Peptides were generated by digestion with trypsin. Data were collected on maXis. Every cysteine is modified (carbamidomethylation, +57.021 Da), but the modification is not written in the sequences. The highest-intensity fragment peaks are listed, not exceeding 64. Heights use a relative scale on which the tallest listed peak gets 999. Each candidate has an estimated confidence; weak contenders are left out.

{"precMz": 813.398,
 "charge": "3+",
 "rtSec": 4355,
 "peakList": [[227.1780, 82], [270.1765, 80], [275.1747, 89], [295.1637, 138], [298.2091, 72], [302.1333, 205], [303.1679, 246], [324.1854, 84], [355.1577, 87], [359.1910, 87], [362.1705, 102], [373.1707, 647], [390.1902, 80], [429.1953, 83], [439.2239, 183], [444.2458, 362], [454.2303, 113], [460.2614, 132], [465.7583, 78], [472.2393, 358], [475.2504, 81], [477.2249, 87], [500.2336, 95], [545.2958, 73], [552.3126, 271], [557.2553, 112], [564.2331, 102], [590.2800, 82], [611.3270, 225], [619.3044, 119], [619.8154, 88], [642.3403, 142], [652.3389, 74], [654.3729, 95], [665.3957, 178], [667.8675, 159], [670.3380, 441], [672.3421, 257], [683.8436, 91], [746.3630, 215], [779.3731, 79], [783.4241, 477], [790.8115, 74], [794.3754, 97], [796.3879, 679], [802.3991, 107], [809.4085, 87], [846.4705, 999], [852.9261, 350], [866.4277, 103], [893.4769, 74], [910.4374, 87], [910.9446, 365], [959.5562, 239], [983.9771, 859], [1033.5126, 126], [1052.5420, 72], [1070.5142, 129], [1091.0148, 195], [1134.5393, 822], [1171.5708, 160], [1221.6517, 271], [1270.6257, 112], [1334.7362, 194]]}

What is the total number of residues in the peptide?
Its length is 22 residues.

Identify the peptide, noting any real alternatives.
1) AVSDVFDITGYVTGFGHPDWVR	99%

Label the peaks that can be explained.
460.2614 = y3; 672.3421 = y5; 809.4085 = y6; 866.4277 = y7; 1070.5142 = y9; 1171.5708 = y10; 1270.6257 = y11; 796.3879 = y14^2+; 852.9261 = y15^2+; 910.4374 = y16^2+; 983.9771 = y17^2+; 1033.5126 = y18^2+; 1091.0148 = y19^2+; 1134.5393 = y20^2+; 373.1707 = b4; 472.2393 = b5; 619.3044 = b6; 355.1577 = b4-H2O; 454.2303 = b5-H2O; 444.2458 = a5; 302.1333 = VSD internal; 362.1705 = DVF internal; 475.2504 = VFDI internal

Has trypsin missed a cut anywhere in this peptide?
No site was missed.